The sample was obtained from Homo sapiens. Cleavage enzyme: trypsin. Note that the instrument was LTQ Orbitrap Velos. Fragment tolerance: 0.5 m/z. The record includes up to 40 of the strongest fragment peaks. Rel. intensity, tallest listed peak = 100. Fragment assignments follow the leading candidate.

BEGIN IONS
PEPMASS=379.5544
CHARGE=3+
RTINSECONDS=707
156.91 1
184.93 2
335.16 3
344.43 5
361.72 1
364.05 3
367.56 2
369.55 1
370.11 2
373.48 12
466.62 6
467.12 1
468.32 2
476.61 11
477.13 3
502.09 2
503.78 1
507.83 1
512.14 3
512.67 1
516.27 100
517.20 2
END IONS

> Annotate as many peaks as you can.
y9 2+ (476.61), y10 2+ +A (512.14), b2 +LA (184.93), b9 2+ (466.62), b10 2+ +V (516.27), precursor-H2O 3+ (373.48)

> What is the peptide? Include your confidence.
LAGKPTHINVS
ID confidence: very strong

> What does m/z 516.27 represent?
m/z: 516.27 | Ion: b10 2+ | Description: the first 10 residues (LAGKPTHINV), charge 2+

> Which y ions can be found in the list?
y9 and y10.

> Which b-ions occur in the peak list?
b2, b9 and b10.